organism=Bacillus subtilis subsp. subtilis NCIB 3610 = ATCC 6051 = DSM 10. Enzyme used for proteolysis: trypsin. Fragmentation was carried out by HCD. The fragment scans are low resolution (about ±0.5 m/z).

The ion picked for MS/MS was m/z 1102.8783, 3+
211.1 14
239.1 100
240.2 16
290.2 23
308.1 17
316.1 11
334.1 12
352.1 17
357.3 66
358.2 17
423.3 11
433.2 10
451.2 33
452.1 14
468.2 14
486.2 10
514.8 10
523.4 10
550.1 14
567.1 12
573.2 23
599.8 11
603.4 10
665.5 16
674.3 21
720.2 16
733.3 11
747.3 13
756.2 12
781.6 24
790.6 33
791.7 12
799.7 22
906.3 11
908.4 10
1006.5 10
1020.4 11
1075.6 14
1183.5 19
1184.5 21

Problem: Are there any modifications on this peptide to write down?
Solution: Modifications to report: none.

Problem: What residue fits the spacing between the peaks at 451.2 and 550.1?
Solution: The step is 98.9; valine (V) has residue mass 99.1 and matches it.

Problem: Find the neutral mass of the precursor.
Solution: 3305.613 Da, the result of (m/z minus 1.00728) times 3.

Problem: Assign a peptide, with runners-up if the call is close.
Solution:
* HTLVVATADHSTGGYSIGADGIYNWFSEPIK (firm, 99%)

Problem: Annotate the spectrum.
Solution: 211.1: a2, 239.1: b2, 334.1: b3-H2O, 352.1: b3, 357.3: y3, 358.2: y3 13C, 423.3: a4, 433.2: b4-H2O, 451.2: b4, 452.1: b4 13C, 468.2: y4-H2O, 486.2: y4, 523.4: b10++, 550.1: b5, 567.1: b11++, 573.2: y5, 603.4: b6-H2O, 674.3: b14++, 720.2: y6, 756.2: b15++, 790.6: b16-H2O++, 799.7: b16++, 906.3: y7, 908.4: b9, 1020.4: y8, 1183.5: y9